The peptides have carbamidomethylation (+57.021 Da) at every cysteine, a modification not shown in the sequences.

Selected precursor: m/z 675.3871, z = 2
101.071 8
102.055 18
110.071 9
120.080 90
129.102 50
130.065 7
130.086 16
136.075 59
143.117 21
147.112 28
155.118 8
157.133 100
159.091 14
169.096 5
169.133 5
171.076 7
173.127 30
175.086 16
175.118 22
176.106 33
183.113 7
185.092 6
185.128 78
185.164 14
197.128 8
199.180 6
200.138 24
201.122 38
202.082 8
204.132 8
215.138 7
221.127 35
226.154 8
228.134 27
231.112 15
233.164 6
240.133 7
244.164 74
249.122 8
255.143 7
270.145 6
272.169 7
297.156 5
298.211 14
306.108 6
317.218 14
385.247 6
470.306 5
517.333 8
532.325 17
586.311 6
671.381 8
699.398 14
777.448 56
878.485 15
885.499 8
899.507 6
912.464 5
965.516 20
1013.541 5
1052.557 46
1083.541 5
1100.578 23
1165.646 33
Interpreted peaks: y1 = 147.112, y3 = 317.218, y5 = 517.333, y7 = 777.448, y8 = 878.485, y9 = 965.516, y10 = 1052.557, y11 = 1165.646, b2 = 185.128, b3 = 298.211, b4 = 385.247, y1-H2O = 129.102, y1-NH3 = 130.086, a2 = 157.133, imm(Y) = 136.075
Putative peptide: AILSSTPYTVGLK
Conf.: confident
Next best: none close
Modifications: none; Elemental formula: C62H104N14O19; Precursor error: -0.4 ppm; Share of listed intensity explained: 43%; Backbone bonds with an ion: 8 of 12; From protein: Crystal protein (cryS, P21837); Residues: 237-249; Taxon: Dictyostelium discoideum; Order taken from the database: A1-I2, P7-Y8, T9-V10, G11-L12

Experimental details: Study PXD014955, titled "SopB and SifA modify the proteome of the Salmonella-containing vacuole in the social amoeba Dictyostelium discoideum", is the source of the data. Species in the dataset: Dictyostelium discoideum and Salmonella enterica subsp. enterica serovar Typhimurium str. 14028S. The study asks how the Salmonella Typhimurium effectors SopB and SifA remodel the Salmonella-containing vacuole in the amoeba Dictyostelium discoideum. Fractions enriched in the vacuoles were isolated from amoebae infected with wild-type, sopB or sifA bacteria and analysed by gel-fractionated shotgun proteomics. The sample: fraction: gel slice 3. The peptides come from proteins digested with trypsin. MS/MS on Q Exactive, fragmentation by HCD.